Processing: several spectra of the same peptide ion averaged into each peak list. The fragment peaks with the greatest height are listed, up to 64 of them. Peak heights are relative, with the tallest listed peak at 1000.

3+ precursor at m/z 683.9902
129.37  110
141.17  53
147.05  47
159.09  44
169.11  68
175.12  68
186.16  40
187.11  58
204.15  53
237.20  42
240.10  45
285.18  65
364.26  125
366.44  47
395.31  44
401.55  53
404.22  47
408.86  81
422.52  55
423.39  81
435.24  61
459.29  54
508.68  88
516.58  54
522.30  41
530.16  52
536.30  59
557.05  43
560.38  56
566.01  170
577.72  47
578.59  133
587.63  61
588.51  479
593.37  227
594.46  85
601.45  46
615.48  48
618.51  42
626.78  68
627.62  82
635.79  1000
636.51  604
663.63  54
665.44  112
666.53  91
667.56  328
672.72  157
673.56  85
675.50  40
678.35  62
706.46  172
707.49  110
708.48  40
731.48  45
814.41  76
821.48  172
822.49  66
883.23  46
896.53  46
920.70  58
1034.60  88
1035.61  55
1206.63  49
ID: VSVHHFHGN(deam)NVDLGTAC(cam)GK
Certainty: 0.70
Next best: VSVHHFHGNN(deam)VDLGTAC(cam)GK 0.30
Fragment ions, taking the likeliest candidate:
129.37  110 = ?
141.17  53 = ?
147.05  47 = ?
159.09  44 = ?
169.11  68 = b2-H2O+
175.12  68 = ?
186.16  40 = ?
187.11  58 = ?
204.15  53 = y2+
237.20  42 = ?
240.10  45 = ?
285.18  65 = ?
364.26  125 = y3+
366.44  47 = ?
395.31  44 = a4+
401.55  53 = ?
404.22  47 = ?
408.86  81 = ?
422.52  55 = ?
423.39  81 = b4+
435.24  61 = y4+
459.29  54 = ?
508.68  88 = ?
516.58  54 = ?
522.30  41 = ?
530.16  52 = ?
536.30  59 = y5+
557.05  43 = ?
560.38  56 = b5+
566.01  170 = b10++
577.72  47 = ?
578.59  133 = ?
587.63  61 = ?
588.51  479 = ?
593.37  227 = y6+
594.46  85 = y6+ isotope
601.45  46 = ?
615.48  48 = b11++
618.51  42 = ?
626.78  68 = ?
627.62  82 = ?
635.79  1000 = ?
636.51  604 = ?
663.63  54 = ?
665.44  112 = ?
666.53  91 = ?
667.56  328 = ?
672.72  157 = y13++ or b12++
673.56  85 = ?
675.50  40 = ?
678.35  62 = ?
706.46  172 = y7+
707.49  110 = ?
708.48  40 = ?
731.48  45 = ?
814.41  76 = y15++
821.48  172 = y8+
822.49  66 = y8+ isotope
883.23  46 = y16++
896.53  46 = ?
920.70  58 = ?
1034.60  88 = y10+
1035.61  55 = y10+ isotope
1206.63  49 = y12+

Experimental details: The biological material was derived from Zea mays. Ions fragmented via HCD. The fragment scans are low resolution (about ±0.5 m/z).